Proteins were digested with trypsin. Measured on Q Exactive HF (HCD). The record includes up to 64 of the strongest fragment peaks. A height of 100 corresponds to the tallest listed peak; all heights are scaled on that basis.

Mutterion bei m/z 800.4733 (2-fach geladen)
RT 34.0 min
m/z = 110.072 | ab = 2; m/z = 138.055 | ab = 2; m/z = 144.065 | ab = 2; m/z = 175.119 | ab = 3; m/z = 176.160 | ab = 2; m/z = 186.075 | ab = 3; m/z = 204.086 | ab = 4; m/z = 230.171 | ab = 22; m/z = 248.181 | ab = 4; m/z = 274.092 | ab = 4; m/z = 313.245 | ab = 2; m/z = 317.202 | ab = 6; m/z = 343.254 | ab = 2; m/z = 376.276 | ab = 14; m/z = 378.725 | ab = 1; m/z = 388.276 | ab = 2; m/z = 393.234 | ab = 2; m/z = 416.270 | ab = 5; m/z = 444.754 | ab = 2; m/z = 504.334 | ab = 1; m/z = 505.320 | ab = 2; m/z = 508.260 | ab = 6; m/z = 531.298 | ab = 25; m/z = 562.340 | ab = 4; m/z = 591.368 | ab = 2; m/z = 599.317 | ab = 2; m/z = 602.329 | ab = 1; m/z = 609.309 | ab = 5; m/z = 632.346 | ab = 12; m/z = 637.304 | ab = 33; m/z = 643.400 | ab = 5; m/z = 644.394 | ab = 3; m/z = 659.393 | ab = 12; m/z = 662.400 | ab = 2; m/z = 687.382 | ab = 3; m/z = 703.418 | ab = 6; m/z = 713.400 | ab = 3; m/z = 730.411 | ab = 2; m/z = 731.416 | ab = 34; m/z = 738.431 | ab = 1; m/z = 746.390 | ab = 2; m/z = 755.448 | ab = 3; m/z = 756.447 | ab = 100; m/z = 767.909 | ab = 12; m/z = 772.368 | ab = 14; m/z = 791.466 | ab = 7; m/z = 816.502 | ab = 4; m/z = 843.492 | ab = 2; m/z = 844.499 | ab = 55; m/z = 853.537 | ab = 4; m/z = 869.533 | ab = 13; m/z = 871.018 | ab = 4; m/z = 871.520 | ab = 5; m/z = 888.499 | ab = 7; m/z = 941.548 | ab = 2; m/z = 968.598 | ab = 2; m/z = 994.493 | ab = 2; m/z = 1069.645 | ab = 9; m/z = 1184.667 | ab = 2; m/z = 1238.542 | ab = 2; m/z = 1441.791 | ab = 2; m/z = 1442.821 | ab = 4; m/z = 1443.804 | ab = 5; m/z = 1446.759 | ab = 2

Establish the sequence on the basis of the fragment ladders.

Charge 2+ and m/z 800.4733 put the neutral mass of the precursor at 1598.932 Da.

y series, read from the C-terminus, beginning at water plus a proton (19.018):
y1 376.276: +357.258 = K(+229.16)
y2 505.320: +129.044 = E
y3 562.340: +57.020 = G
y4 659.393: +97.053 = P
y5 756.447: +97.054 = P
y6 869.533: +113.086 = L/I
y7 968.598: +99.065 = V
y8 1069.645: +101.047 = T
y9 1184.667: +115.022 = D
MH+ - last y ion: 415.27 = a gap consistent with S + V, after taking off the terminal +229.16

b series, read from the N-terminus, starting from a proton (1.007):
b1 317.202: +316.195 = S with the terminal +229.16
b2 416.270: +99.068 = V
b3 531.298: +115.028 = D
b4 632.346: +101.048 = T
b5 731.416: +99.070 = V
b6 844.499: +113.083 = L/I
b7 941.548: +97.049 = P

Result: (tmt)-SVDTVIPPGEK(tmt), 1598.929 Da (calculated). The mass differences alone cannot distinguish L from I.

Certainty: 0.99
What each peak is:
230.171 → whole tag
317.202 → b1
376.276 → y1
378.725 → y5++
388.276 → a2
416.270 → b2
505.320 → y2
531.298 → b3
562.340 → y3
632.346 → b4
659.393 → y4
703.418 → a5
713.400 → b5-H2O
731.416 → b5
738.431 → y5-H2O
756.447 → y5
791.466 → precursor-H2O++
816.502 → a6
844.499 → b6
869.533 → y6
941.548 → b7
968.598 → y7
1069.645 → y8
1184.667 → y9